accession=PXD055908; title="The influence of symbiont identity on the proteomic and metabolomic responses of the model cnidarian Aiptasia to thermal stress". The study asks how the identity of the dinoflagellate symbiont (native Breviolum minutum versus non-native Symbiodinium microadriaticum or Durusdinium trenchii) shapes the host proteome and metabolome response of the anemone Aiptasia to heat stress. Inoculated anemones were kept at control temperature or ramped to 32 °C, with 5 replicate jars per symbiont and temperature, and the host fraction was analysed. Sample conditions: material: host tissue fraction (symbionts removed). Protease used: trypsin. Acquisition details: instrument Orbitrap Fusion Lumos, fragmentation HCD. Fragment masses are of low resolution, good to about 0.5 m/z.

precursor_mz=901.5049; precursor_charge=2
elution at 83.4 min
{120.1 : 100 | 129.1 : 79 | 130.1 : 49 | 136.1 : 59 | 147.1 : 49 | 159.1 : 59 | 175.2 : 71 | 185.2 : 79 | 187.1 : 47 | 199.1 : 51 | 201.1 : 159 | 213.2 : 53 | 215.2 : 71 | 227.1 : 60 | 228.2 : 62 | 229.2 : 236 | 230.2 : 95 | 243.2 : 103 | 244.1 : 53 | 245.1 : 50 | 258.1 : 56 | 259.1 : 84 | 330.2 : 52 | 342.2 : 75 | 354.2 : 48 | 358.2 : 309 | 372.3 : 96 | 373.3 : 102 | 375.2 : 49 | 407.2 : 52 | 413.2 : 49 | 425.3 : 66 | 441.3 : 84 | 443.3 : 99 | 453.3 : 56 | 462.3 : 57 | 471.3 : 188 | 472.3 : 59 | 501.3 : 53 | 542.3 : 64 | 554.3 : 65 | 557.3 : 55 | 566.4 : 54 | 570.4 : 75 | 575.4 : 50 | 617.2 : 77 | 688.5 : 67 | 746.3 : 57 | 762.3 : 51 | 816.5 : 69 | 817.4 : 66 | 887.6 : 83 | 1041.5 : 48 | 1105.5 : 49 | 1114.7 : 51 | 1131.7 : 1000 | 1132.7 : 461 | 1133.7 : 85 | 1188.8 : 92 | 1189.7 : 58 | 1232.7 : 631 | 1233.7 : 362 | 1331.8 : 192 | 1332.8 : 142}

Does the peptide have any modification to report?
Nope.

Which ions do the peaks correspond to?
y10 at 1131.7; y11 at 1232.7; y10 isotope at 1132.7; y11 isotope at 1233.7; b3 at 358.2; b2 at 229.2; y12 at 1331.8; b4 at 471.3; a2 at 201.1; y12 isotope at 1332.8; immonium F at 120.1; a4 at 443.3; y8 at 887.6; b5 at 570.4; y1 at 175.2; y7 at 816.5; y6 at 688.5; a5 at 542.3; b4 isotope at 472.3; y4 at 462.3; b4-H2O at 453.3; y10++ at 566.4; a3 at 330.2; y5 at 575.4; y3 at 375.2

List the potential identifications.
VEELVTPFAQILSSLR
ID confidence: secure

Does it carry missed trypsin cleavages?
Zero missed sites.